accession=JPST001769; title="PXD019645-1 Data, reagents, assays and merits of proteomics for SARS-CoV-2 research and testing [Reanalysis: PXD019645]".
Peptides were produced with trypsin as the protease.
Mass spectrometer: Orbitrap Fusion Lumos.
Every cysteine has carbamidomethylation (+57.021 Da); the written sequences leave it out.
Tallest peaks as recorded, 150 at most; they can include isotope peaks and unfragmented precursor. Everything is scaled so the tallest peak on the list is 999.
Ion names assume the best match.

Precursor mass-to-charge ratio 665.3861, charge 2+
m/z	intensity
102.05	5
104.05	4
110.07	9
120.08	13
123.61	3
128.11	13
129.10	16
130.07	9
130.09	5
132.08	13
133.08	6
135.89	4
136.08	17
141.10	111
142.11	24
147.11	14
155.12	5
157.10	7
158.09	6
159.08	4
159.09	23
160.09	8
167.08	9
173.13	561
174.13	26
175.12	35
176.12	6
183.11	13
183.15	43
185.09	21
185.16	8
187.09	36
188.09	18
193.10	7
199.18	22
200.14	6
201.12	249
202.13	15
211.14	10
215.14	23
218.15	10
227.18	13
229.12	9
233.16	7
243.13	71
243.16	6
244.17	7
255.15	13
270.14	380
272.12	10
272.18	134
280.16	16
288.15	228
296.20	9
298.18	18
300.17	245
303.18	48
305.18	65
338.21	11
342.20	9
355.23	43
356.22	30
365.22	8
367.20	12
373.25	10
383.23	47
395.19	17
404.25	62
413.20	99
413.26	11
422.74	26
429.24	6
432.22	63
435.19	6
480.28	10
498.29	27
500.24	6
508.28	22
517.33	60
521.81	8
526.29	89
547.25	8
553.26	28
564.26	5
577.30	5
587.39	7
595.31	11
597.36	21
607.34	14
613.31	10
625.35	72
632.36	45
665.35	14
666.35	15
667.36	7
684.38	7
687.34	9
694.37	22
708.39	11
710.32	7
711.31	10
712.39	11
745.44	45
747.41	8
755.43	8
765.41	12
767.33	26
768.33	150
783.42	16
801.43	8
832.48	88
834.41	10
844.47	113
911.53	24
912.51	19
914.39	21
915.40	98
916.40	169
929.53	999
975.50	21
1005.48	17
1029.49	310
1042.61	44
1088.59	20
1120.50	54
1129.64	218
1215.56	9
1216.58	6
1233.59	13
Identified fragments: y1 +K = 147.11; y2 +A = 218.15; y3 +S = 305.18; y4 +V = 404.25; y5 +L = 517.33; y6 +D = 632.36; y7 +L = 745.44; y8 +S = 832.48; y9 +P = 929.53; y10 +L = 1042.61; y10++ = 521.81; y11 +S = 1129.64; b2 +SI = 201.12; b3 +S = 288.15; b5 +LP = 498.29; y1-H2O = 129.10; y1-NH3 = 130.09; y9-H2O = 911.53; b2-H2O = 183.11; b3-H2O = 270.14; b4-H2O = 383.23; b5-H2O = 480.28; a2 = 173.13; int(PS-CO) = 157.10; int(PS-H2O) = 167.08; int(LP-CO) = 183.15; int(PS) = 185.09; int(LP) = 211.14; int(LD) = 229.12; int(SLP-H2O) = 280.16; int(SLP) = 298.18; int(LDL) = 342.20; int(PSLD) = 413.20; int(SLDL) = 429.24; int(PSLDL) = 526.29; int(PSLDLV) = 625.35; a2 isotope = 174.13; b2 isotope = 202.13
Match: SISLPSLDLVSAK 99%
PTMs: none | Explained intensity: 59% | Backbone bonds with an ion: 11 of 12 | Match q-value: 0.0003 | Precursor neutral mass: 1328.758 Da
Probable co-eluting peptide: LELMPCVVLTR/2 at m/z 665.86, with y1 = 175.12; b2 = 243.13; b3 = 356.22; y5 = 587.39; y6 = 747.41; y7 = 844.47; y9 = 1088.59